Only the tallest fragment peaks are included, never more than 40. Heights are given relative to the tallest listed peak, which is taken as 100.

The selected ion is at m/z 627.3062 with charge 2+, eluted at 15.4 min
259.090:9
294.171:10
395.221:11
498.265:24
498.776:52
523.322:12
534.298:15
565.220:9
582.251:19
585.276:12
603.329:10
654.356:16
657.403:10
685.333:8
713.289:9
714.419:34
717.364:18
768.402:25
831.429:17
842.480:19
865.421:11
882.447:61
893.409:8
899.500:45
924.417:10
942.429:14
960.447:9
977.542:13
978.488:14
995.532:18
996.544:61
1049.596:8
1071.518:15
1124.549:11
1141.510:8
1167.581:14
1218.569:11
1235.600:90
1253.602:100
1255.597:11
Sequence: EEINNMKTKF
Reliability: secure, 99%
Close rivals: none close
Mods: none | Molecular formula: C54H88N14O18S | Monoisotopic mass: 1252.6122 Da | Mass error: -11.4 ppm | Cleavages seen: 8 of 9 | Protein match: BRCA1-associated protein (BRAP, Q7Z569) | Stretches of unproven order: K9-F10
Annotated peaks:
ion	m/z
b_2	259.09
y_2	294.17
y_3	395.22
y_8^2+	498.27
y_4	523.32
b_5-H2O	582.25
y_5	654.36
b_6-H2O	713.29
y_6	768.40
y_7-NH3	865.42
y_7	882.45
b_8-H2O	942.43
b_8	960.45
y_8-H2O	977.54
y_8-NH3	978.49
y_8	995.53
b_9-NH3	1071.52
y_9	1124.55
prec	1253.60

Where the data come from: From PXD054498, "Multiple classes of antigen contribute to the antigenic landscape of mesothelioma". The biological material was derived from Homo sapiens. Recorded for this sample: material: pleural effusion cells; clinical group: epithelioid malignant pleural mesothelioma; extract: HLA class I peptides (W6/32 immunoprecipitation). Digestion protocol: none (no protease). The mass spectrometer used for acquisition was Bruker Daltonics timsTOF series.